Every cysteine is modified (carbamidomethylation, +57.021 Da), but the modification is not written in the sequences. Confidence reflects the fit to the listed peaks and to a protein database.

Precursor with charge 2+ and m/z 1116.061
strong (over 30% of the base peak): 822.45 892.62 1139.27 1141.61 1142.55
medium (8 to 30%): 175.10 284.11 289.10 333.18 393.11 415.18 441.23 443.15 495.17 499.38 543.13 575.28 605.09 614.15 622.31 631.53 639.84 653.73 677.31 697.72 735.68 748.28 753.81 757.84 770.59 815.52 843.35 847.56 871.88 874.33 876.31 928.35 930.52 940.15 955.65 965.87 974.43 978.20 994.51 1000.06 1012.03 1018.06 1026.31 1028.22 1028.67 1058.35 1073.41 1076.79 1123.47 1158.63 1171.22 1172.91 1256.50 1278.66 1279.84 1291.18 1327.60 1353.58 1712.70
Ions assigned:
- y1 +R, 175.10
- y7, 843.35
- y8 +S, 930.52
- y10 +PN, 1141.61
- y11 +H, 1278.66
- y11^2+, 639.84
- b4, 415.18
- b3-H2O, 284.11
- b7-H2O, 822.45
- b15-NH3, 1712.70
- y10 iso1, 1142.55
- y11 iso1, 1279.84
Top hit: VSDLYDM(ox)IHPNSLNNLTIR
Assignment confidence: probable
Modifications: oxidation on M7 | Formula: C96H155N27O32S | Share of listed intensity explained: 26% | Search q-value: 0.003 | Protein: 1-Cys peroxiredoxin (Tery_5038, Q10UX6) | Position in protein: 104-122 | Taxon: Trichodesmium erythraeum

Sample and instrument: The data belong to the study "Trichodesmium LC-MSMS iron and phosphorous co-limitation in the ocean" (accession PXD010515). The biological material was derived from Trichodesmium erythraeum IMS101. Experimental condition: strain: IMS101. The proteins underwent trypsin digestion. The mass spectrometer was Orbitrap Fusion. Low-resolution MS/MS; allow 0.5 m/z on fragment masses.